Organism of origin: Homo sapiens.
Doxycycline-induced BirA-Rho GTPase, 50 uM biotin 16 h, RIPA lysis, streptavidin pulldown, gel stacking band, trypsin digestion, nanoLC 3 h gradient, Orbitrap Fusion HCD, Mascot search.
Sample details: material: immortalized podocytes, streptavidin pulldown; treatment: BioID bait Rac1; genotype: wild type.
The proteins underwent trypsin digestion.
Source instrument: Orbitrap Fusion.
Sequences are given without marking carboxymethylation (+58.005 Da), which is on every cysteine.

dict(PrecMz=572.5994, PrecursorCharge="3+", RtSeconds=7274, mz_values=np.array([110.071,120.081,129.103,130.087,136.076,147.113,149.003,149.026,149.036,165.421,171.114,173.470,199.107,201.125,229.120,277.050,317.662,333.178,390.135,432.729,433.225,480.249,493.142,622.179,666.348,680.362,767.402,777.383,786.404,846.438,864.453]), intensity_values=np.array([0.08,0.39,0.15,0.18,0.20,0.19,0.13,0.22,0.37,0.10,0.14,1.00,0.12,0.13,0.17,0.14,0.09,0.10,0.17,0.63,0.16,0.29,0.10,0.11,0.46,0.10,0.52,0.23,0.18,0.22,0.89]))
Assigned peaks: 147.113: y1 +K, 333.178: y3 +GE, 480.249: y4 +F, 666.348: y6 +SV, 767.402: y7 +T, 864.453: y8 +P, 432.729: y8^2, 229.120: b2 +ID, 390.135: b3 +C, 129.103: y1-H2O, 130.087: y1-NH3, 846.438: y8-H2O, 201.125: a2, 171.114: internal-PT-CO, 199.107: internal-PT, 277.050: internal-DC, 120.081: imm F
Candidate: IDCFSEVPTSVFGEK
Confidence: almost certain, 99%
Formula: C76H114N16O27S
Calculated monoisotopic mass: 1714.7760 Da
Backbone bonds with an ion: 8 of 14
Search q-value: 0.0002
Protein: Nucleolar protein 56 (NOP56, O00567)
Residues: 382-396
Protein's organism: Homo sapiens
Measured neutral mass: 1714.776 Da